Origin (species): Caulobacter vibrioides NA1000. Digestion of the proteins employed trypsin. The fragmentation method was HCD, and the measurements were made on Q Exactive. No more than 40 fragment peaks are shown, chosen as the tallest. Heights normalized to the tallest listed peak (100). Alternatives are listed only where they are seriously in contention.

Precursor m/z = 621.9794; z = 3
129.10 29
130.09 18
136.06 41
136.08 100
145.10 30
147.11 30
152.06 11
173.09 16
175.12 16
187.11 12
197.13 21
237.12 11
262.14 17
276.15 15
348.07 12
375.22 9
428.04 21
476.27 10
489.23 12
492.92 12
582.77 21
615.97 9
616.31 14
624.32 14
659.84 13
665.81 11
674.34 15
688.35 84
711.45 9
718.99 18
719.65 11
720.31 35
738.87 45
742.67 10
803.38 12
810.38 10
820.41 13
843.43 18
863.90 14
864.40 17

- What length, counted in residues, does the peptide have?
  Peptide length = 16 residues.

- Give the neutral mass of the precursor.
  Take the m/z, subtract 1.00728, multiply what remains by 3, and you get 1862.916 Da.

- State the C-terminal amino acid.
  K = lysine.

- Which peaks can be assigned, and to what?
  y1+ (147.11) | y2+ (262.14) | y3+ (375.22) | y4+ (476.27) | y10++ (624.32) | y11++ (659.84) | y12++ (688.35) | y13++ (738.87) | y13+++ (492.92) | y14++ (820.41) | b4+ (489.23) | y1-H2O+ (129.10) | y1-NH3+ (130.09) | a2+ (197.13) | precursor-H2O+++ (615.97) | precursor-NH3+++ (616.31) | int. AT-CO (145.10) | int. AT (173.09) | immonium Y (136.08)

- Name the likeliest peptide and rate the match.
  [Gln->pyro-Glu]-QLYTGATHRDYVTLDK 0.99